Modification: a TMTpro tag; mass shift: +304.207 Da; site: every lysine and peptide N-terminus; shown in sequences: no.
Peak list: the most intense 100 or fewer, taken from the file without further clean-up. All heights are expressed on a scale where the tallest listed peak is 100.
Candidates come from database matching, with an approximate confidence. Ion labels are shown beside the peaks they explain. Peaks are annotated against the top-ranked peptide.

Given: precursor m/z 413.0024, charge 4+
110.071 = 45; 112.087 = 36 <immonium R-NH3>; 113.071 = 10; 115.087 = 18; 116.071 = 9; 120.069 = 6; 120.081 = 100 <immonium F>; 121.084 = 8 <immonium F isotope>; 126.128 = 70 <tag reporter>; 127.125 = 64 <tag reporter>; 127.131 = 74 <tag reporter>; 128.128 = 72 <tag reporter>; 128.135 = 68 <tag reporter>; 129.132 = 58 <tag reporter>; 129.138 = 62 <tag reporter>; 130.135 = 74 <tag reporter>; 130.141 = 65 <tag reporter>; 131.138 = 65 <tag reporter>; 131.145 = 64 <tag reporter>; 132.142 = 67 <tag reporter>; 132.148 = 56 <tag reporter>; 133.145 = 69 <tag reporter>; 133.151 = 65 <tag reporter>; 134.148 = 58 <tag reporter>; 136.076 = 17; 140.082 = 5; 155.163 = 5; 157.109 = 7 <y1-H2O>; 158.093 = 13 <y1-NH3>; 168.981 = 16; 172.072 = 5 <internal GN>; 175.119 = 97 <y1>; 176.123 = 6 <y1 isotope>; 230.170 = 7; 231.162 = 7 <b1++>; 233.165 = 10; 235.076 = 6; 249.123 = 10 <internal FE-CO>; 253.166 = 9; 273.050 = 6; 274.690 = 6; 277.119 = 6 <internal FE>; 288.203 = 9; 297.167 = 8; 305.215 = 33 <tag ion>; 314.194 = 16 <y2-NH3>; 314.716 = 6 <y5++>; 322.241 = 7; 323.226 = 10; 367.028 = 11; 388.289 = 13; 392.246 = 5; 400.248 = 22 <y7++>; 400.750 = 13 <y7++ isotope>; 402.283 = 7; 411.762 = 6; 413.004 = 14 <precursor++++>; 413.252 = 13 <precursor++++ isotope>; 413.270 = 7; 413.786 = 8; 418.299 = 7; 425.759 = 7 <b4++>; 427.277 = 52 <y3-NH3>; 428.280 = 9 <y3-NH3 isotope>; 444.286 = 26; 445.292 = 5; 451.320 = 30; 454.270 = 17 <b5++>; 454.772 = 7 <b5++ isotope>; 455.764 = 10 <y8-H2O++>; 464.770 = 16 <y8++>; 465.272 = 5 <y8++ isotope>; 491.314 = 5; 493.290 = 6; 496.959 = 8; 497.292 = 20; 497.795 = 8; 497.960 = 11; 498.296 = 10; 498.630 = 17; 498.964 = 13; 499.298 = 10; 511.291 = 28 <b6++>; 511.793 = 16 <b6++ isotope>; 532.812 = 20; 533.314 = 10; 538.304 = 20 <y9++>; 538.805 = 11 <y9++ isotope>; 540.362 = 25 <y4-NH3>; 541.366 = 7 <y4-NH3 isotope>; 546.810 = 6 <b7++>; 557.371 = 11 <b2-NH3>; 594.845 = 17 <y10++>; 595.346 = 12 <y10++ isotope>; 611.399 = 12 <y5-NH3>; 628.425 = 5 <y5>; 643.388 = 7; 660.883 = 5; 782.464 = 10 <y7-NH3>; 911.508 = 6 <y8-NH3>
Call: RLFEGNALLRR
ID confidence: 99%
Modifications: only the fixed ones | Formula: C67[13C]7H126N22[15N]2O18 | Error: -3.2 ppm | Explained intensity: 79% | Bond coverage: 8 of 10 | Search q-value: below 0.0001 | Organism: Homo sapiens

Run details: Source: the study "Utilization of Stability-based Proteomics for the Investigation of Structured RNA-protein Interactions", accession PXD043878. Taxon: Homo sapiens. Sample conditions: strain: LNCaP; material: nuclear lysate. Peptides were generated by digestion with trypsin. Instrument = Orbitrap Exploris 480; fragmentation = HCD.